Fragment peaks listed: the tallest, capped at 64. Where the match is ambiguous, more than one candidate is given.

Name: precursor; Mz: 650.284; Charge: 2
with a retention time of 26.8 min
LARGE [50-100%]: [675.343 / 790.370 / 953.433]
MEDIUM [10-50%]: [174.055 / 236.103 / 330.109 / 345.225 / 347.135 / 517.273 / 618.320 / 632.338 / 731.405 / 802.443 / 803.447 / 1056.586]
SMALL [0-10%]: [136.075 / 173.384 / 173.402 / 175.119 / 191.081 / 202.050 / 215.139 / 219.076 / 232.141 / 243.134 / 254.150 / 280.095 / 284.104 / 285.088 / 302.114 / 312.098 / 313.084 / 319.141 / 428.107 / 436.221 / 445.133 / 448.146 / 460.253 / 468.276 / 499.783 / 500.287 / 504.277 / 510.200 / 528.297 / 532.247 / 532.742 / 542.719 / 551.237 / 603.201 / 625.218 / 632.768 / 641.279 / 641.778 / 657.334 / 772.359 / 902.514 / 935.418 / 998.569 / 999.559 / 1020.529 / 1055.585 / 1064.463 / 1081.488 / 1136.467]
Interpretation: W(+31.99)QYDGTGDLGR
Estimated confidence: high, 90%
Modified residues: dioxidation on W1
Molecular formula: C55H78N16O21
Theoretical neutral mass: 1298.5527 Da
Bonds covered: 10 of 10
Protein match: Putative transcriptional regulator YvhJ (yvhJ, A0A0D8FXJ1)
Location: 247-257
Precursor neutral mass: 1298.553 Da
Peak labels: y9 953.433; y8 790.370; y7 675.343; b2 347.135; y5 517.273; y3 345.225; b2-NH3 330.109; y6 618.320; y2 232.141; a1 191.081; y10 1081.488; y8-H2O 772.359; y4 460.253; y1 175.119; immonium Y 136.075; y10-NH3 1064.463; y10-H2O^2 532.247; y9-H2O 935.418; precursor-H2O^2 isotope 641.778; b3 510.200; y7-H2O 657.334; a2 319.141; precursor-H2O^2 641.279

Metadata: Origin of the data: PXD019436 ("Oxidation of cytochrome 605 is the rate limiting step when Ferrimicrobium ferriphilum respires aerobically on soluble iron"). The sample was taken from Ferrimicrobium acidiphilum DSM 19497. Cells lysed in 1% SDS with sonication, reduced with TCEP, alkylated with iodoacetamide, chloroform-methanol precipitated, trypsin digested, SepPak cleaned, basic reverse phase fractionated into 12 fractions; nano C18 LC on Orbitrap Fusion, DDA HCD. Sample details: run type: fraction series; strain: DSM 19497; material: cells; fraction: basic reverse phase fraction 06. Protease for the digest: trypsin. The peptide ions were fragmented by HCD; the mass spectrometer was Orbitrap Fusion.